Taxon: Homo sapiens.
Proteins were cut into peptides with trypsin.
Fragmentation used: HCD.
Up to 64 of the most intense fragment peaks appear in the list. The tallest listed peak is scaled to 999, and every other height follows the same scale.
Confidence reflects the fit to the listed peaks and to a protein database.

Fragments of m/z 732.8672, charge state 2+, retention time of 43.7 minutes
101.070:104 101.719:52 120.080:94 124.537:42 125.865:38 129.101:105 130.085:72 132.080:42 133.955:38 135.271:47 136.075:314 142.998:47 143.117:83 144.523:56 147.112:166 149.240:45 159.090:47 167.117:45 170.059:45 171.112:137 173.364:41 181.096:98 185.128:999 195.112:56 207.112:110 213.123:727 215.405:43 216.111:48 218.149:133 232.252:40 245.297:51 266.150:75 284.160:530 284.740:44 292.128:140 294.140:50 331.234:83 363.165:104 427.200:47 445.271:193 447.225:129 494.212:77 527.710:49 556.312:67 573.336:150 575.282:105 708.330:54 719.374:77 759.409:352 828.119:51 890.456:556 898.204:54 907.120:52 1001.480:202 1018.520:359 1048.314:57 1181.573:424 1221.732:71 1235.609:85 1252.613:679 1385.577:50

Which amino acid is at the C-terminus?
It is lysine (K).

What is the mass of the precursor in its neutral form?
The expression (m/z − 1.00728) × 2 evaluates to 1463.720 Da.

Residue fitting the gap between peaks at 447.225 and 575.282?
The gap comes to 128.057. The residue that fits is glutamine (Q), residue mass 128.059.

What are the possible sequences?
1. (ac)-AVAYQMWQNLAK | almost certain, 99%

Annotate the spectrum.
[(101.070, "Imm-Q"), (129.101, "y1-18"), (130.085, "y1-17"), (136.075, "Imm-Y"), (143.117, "internal-VA-28"), (147.112, "y1"), (159.090, "Imm-W"), (171.112, "internal-VA"), (185.128, "a2"), (195.112, "b2-18"), (213.123, "b2"), (218.149, "y2"), (266.150, "b3-18"), (284.160, "b3"), (292.128, "internal-YQ"), (331.234, "y3"), (363.165, "internal-AYQ"), (445.271, "y4"), (447.225, "b4"), (556.312, "y5-17"), (573.336, "y5"), (575.282, "b5"), (759.409, "y6"), (890.456, "y7"), (1001.480, "y8-17"), (1018.520, "y8"), (1181.573, "y9"), (1252.613, "y10")]